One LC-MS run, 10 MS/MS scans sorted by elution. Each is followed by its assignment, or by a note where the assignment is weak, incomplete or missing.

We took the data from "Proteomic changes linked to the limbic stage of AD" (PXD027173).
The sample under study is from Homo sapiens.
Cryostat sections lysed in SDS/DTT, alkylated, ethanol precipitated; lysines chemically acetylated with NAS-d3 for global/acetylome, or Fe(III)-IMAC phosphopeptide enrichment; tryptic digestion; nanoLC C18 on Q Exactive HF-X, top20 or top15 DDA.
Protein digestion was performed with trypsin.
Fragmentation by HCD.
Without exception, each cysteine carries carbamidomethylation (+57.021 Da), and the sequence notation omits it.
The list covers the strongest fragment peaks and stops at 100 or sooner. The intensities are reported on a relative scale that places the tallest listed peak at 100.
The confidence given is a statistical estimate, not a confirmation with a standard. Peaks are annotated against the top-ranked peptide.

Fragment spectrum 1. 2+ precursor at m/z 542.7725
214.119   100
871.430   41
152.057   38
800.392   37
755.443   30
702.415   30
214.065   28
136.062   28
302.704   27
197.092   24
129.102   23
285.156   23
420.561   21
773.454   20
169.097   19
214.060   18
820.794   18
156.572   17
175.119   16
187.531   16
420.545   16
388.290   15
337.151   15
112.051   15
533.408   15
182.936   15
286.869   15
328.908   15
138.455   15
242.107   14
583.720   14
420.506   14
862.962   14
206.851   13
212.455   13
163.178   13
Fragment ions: y3 +LKK at 388.290; y7 at 800.392; y8 +A at 871.430; b2 +VN at 214.119; b3 +A at 285.156; y1-H2O at 129.102; y7-H3PO4 at 702.415; y8-H3PO4 at 773.454; b2-NH3 at 197.092
Sequence: VNASASS(+79.97)LKK
Confidence: 50%
Next best: VNASAS(+79.97)SLKK (confidence 35%)
The site of the modification is ambiguous.
Taxon: Homo sapiens

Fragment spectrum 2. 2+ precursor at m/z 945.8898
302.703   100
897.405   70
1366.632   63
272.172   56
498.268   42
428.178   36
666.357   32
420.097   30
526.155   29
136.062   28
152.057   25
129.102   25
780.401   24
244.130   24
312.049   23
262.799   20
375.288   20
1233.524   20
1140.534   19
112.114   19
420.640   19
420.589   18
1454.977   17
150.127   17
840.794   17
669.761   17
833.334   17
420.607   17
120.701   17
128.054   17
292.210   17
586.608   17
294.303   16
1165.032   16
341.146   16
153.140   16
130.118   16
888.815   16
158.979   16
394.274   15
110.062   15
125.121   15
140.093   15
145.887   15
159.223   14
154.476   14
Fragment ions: y2 +PR at 272.172; y4 +PE at 498.268; y6 +PA at 666.357; y7 +N at 780.401; b2 +DK at 244.130; b4 +DS(+79.97) at 526.155; b3-H2O at 341.146; b4-H3PO4 at 428.178
Sequence: DKDS(+79.97)PETEENPAPEPR
Confidence: 85%
PTMs: phosphorylation on S4
Backbone bonds with an ion: 6 of 15
Taxon: Homo sapiens
Residues the ladder does not order: D1-K2, D3-S4, P5-E9, P11-A12, P13-E14, P15-R16

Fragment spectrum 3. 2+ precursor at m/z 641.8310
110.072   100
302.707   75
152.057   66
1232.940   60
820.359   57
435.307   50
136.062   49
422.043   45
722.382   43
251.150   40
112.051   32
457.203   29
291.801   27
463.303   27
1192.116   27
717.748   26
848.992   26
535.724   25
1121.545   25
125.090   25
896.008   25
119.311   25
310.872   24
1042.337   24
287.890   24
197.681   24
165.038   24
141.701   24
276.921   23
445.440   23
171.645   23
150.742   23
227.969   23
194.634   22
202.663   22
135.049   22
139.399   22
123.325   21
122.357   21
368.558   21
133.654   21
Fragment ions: y7 at 820.359; b4 at 463.303; y7-H3PO4 at 722.382; a4 at 435.307; immonium H at 110.072
Sequence: VILHPTPNS(+79.97)PK
Confidence: 50%
Next best: VILHPT(+79.97)PNSPK (confidence 10%)
The site of the modification is ambiguous.

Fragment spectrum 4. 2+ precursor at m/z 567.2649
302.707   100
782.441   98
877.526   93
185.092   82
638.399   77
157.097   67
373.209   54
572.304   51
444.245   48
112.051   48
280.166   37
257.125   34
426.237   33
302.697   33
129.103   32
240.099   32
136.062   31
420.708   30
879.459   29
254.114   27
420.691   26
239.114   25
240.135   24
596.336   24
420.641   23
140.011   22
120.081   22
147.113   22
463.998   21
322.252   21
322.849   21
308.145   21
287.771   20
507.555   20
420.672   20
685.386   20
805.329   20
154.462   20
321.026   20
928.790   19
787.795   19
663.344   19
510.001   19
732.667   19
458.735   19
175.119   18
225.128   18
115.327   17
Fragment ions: y1 +K at 147.113; y3 +PE at 373.209; y4 +A at 444.245; y5 +Q at 572.304; y6 +L at 685.386; y7 +P at 782.441; b2 +SP at 185.092; y1-H2O at 129.103; y4-H2O at 426.237; b3-H3PO4 at 254.114; b7-H3PO4 at 663.344; a2 at 157.097
Sequence: SPS(+79.97)PLQAPEK
Confidence: 98%
PTMs: phosphorylation on S3
Backbone bonds with an ion: 7 of 9
Taxon: Homo sapiens
Residues the ladder does not order: S1-P2, P8-E9

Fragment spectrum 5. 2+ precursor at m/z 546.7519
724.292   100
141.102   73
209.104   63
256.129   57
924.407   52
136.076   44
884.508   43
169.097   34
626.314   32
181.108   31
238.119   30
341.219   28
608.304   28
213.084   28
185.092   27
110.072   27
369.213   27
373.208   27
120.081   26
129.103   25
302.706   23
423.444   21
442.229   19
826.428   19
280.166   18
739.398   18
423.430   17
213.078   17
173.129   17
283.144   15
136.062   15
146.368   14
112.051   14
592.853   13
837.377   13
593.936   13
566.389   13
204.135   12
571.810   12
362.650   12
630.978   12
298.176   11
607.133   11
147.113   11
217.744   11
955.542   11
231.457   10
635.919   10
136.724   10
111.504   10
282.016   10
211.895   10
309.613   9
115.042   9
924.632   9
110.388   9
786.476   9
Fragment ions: y1 +K at 147.113; y3 +PE at 373.208; y6 +PSS(+79.97) at 724.292; y6^2 at 362.650; y7 +L at 837.377; y8 +S at 924.407; b2 +AP at 169.097; b3 +S at 256.129; b4 +L at 369.213; y1-H2O at 129.103; y4-H3PO4 at 442.229; y6-H3PO4 at 626.314; y7-H3PO4 at 739.398; y8-H3PO4 at 826.428; b3-H2O at 238.119; a2 at 141.102; a4 at 341.219; internal-PS at 185.092; internal-PSL-H2O at 280.166; internal-PSL at 298.176
Sequence: APSLPSS(+79.97)PEK
Confidence: 95%
PTMs: phosphorylation on S7
Backbone bonds with an ion: 5 of 9
Taxon: Homo sapiens
Residues the ladder does not order: A1-P2, P5-S7, P8-E9

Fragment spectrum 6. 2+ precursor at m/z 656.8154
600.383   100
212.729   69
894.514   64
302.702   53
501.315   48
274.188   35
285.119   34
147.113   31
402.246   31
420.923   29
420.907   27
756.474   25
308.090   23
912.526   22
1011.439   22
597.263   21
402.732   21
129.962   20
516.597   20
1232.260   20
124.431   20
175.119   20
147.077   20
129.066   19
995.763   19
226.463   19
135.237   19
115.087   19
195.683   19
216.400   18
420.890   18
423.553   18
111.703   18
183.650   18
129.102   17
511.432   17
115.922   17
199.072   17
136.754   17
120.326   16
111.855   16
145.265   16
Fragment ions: y1 +R at 175.119; y2 +V at 274.188; y3 +Q at 402.246; y4 +V at 501.315; y5 +V at 600.383; y7 +GV at 756.474; b2 +GA at 129.066; y9-H3PO4 at 912.526; b4-H2O at 285.119
Sequence: GASSS(+79.97)SGVVVQVR
Confidence: 55%
Next best: GASSSS(+79.97)GVVVQVR (confidence 30%); GASS(+79.97)SSGVVVQVR (confidence 5%)
The site of the modification is ambiguous.
Taxon: Homo sapiens

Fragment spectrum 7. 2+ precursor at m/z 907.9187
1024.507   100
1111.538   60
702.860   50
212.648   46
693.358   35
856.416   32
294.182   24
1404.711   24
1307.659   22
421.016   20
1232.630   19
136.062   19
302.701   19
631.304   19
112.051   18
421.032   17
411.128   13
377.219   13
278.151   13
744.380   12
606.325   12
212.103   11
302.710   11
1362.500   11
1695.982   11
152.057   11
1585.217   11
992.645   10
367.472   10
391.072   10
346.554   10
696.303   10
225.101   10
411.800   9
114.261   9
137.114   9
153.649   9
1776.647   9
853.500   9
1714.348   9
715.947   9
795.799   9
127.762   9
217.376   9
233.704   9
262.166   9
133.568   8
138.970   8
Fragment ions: y5 at 631.304; y7 +PQ at 856.416; y9 +PA at 1024.507; y10 +S at 1111.538; y12 +PV at 1307.659; y13 +P at 1404.711; y13^2 at 702.860; b3 +T(+79.97)QT at 411.128; y14-H2O^2 at 744.380; b2-H3PO4 at 212.103; b6-H3PO4 at 606.325; b7-H3PO4 at 693.358; internal-PPV at 294.182
Sequence: T(+79.97)QTPPVSPAPQPTEER
Confidence: 50%
Next best: TQT(+79.97)PPVSPAPQPTEER (confidence 40%)
The site of the modification is ambiguous.
Taxon: Homo sapiens

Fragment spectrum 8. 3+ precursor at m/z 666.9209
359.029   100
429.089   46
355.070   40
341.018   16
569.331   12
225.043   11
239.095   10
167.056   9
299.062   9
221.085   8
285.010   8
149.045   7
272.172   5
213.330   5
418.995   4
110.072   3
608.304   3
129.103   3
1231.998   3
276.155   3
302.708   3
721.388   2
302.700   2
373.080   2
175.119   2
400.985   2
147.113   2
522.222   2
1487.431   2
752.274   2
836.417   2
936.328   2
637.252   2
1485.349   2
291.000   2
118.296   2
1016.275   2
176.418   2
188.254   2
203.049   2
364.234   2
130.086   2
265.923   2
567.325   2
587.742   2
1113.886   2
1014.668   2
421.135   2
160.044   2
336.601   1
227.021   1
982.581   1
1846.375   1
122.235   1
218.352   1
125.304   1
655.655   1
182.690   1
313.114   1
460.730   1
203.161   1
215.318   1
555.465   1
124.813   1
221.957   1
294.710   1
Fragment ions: y1 +K at 147.113; y2 +E at 276.155; y4 +MD at 522.222; y5 +D at 637.252; y6 +D at 752.274; b3 +LLH at 364.234; b5 +ED at 608.304; b6 +L at 721.388; b7 +D at 836.417; y1-H2O at 129.103; y1-NH3 at 130.086; y8-H3PO4 at 936.328; immonium H at 110.072
Sequence: LLHEDLDES(+79.97)DDDMDEK
Confidence: 90%
PTMs: phosphorylation on S9
Backbone bonds with an ion: 9 of 15
Taxon: Homo sapiens
Residues the ladder does not order: L1-H3, E4-D5, E8-D10, M13-D14

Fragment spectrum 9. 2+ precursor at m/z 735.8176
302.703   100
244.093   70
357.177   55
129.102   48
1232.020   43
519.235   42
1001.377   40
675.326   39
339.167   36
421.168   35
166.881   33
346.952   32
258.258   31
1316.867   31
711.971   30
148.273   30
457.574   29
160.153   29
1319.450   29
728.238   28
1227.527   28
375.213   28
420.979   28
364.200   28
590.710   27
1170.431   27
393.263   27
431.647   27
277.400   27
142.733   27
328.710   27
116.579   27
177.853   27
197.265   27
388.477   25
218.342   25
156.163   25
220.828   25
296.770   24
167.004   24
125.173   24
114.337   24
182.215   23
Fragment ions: y4 at 519.235; y8 at 1001.377; b2 +EN at 244.093; b3 +L at 357.177; b3-H2O at 339.167
Sequence: ENLLLS(+79.97)DSPSCR
Confidence: 60%
Next best: ENLLLSDS(+79.97)PSCR (confidence 30%)
The site of the modification is ambiguous.
Taxon: Homo sapiens

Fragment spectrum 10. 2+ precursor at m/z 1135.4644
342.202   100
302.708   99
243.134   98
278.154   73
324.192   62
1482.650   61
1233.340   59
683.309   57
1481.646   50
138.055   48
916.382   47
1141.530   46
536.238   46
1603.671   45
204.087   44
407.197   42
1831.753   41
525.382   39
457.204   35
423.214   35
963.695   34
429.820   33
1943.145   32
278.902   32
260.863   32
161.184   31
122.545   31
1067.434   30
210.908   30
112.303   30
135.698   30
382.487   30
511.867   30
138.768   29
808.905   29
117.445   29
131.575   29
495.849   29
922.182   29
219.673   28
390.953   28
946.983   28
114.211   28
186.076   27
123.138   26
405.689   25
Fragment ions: y2 +MK at 278.154; y3 +E at 407.197; y4 +E at 536.238; y5 +F at 683.309; y12 at 1481.646; b2 +EL at 243.134; b3 +V at 342.202; b3-H2O at 324.192; y12 iso1 at 1482.650
Sequence: ELVLS(+79.97)S(+79.97)PEDLTQDFEEMK
Confidence: 85%
PTMs: phosphorylation on S5 and phosphorylation on S6
Backbone bonds with an ion: 7 of 17
Taxon: Homo sapiens
Residues the ladder does not order: E1-L2, L4-S6, P7-D13, M17-K18